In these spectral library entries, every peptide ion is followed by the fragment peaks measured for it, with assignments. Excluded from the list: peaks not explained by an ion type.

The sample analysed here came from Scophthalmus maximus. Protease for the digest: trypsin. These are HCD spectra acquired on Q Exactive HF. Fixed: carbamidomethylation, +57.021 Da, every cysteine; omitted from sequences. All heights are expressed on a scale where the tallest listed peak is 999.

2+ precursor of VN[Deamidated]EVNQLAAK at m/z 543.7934
129.10	294	y1-H2O+
130.09	105	y1-NH3+
147.11	220	y1+
187.11	999	a2+
201.12	81	y2-NH3+
215.10	272	b2+
218.15	99	y2+
245.08	194	int(N[Deamidated]E)
289.19	90	y3+
344.15	117	b3+
535.28	89	prec-NH3++
644.38	221	y6+
743.44	312	y7+
987.51	625	y9+
Confidence: near certain, 99%

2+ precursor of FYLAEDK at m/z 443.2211
120.08	999	immonium F
129.10	617	y1-H2O+
130.09	90	y1-NH3+
136.08	590	immonium Y
147.11	171	y1+
262.14	225	y2+
283.14	573	a2+
311.14	146	b2+
462.22	267	y4+
575.30	635	y5+
738.37	275	y6+
Confidence: near certain, 99%